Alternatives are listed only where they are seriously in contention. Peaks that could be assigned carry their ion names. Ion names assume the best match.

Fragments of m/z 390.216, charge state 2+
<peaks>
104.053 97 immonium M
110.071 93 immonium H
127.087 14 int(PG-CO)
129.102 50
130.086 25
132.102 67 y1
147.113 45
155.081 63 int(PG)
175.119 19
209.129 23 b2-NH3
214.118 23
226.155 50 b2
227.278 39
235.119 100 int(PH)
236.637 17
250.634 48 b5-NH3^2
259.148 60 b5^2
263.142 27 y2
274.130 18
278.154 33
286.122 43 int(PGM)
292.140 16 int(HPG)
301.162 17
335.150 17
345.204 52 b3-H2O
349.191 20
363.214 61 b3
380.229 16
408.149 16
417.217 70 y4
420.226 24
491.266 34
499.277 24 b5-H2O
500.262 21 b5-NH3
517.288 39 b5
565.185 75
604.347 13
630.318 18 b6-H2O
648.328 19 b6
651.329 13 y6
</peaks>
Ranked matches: {"KPHPGML": "95%"}
Modified residues: none | Molecular formula: C35H58N10O8S | Intensity explained: 67% | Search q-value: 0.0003 | Neutral mass: 778.417 Da | Peptide ends: one end was not made by the enzyme | Residues the ladder does not order: P4-G5

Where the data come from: Proteolysis was carried out with trypsin. Fragmentation technique: HCD.